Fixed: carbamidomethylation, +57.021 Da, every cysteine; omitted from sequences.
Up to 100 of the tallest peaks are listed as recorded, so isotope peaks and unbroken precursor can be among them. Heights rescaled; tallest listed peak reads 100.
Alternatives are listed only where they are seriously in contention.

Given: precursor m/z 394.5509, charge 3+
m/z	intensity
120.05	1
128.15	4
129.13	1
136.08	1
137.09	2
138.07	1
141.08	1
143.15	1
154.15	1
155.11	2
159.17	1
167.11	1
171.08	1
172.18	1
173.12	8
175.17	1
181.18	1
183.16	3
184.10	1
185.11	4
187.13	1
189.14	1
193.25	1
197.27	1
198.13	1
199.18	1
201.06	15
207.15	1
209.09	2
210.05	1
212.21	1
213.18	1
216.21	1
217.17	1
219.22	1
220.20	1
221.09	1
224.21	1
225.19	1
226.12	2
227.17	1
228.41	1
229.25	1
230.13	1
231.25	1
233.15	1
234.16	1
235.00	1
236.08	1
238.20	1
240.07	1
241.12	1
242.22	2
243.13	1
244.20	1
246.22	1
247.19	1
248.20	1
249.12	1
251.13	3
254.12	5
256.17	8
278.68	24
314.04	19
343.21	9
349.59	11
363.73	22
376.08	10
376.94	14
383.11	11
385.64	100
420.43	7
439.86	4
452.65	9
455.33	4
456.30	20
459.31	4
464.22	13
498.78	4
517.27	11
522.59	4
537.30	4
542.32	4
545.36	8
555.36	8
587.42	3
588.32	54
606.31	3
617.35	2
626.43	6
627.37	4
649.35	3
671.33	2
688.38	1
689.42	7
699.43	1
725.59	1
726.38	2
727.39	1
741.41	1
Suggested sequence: HR(+10.01)HDAVLTGR(+10.01)
Confidence in the match: near certain
Modified residues: a heavy SILAC label on R2 and a heavy SILAC label on R10
Chemical formula: C36[13C]12H80N12[15N]8O14
Precursor mass error: -1.7 ppm
Explained intensity: 20%
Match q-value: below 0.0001
Protein: Riboflavin biosynthesis protein RibD (ribD, A0A0H3K8V2)
Precursor neutral mass: 1180.631 Da
Order not shown by the fragments: H1-R2, H3-D4
Peak assignments: b6++ 363.73 | y4 456.30 | y6++ or b5++ 314.04 | y3 343.21 | y5 555.36 | b7++ 420.43 | y6 626.43 | y8++ 439.86 | y1 185.11 | y2 242.22

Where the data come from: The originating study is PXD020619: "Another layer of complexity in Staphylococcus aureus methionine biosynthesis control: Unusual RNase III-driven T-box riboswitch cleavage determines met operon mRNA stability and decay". This one is from Staphylococcus aureus subsp. aureus str. Newman. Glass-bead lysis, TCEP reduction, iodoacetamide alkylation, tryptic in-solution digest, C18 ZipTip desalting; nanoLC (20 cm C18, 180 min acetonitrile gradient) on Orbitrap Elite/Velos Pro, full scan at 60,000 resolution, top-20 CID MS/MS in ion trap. Sample details: strain: Newman; material: cells; medium: chemically defined medium without methionine; treatment: methionine addition after methionine deprivation; dose: 10 mM methionine. Cleaved with trypsin. Fragments were measured at unit resolution, so match them within 0.5 m/z.